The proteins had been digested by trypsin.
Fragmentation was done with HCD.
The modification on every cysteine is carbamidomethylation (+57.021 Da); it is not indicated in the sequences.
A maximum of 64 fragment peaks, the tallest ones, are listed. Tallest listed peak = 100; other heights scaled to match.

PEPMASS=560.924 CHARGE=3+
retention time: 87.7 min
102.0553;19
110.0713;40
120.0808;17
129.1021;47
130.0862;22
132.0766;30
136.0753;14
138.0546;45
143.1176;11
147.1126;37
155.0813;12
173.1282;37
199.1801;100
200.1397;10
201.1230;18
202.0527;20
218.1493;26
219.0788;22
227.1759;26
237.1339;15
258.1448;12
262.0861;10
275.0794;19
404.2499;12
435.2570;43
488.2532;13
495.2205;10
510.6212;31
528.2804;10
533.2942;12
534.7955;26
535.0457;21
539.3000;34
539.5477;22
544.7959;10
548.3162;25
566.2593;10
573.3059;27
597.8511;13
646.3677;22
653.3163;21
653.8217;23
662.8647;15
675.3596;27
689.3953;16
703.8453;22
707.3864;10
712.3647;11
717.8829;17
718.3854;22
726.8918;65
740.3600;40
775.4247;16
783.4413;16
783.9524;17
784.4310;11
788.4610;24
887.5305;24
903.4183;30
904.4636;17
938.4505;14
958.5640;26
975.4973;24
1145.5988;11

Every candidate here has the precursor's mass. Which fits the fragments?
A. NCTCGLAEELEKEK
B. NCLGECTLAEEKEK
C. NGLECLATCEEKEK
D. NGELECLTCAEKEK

Option A. Matched b and y ions stand at 14 for A, 5 for B, 3 for C and 3 for D.

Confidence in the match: confident, 99%
Peak labels:
147.1126	y1
404.2499	y3
533.2942	y4
646.3677	y5
775.4247	y6
904.4636	y7
975.4973	y8
488.2532	y8 2+
544.7959	y9 2+
1145.5988	y10
573.3059	y10 2+
653.3163	y11 2+
703.8453	y12 2+
275.0794	b2
129.1021	y1-H2O
130.0862	y1-NH3
258.1448	y2-H2O
102.0553	immonium E
653.8217	y11 2+ M+1
Probably co-isolated: LIEEVHAVVTVRDAK [z=3] - y2 218.1493, b2 227.1759, y6 689.3953, y7 788.4610, y8 887.5305, y9 958.5640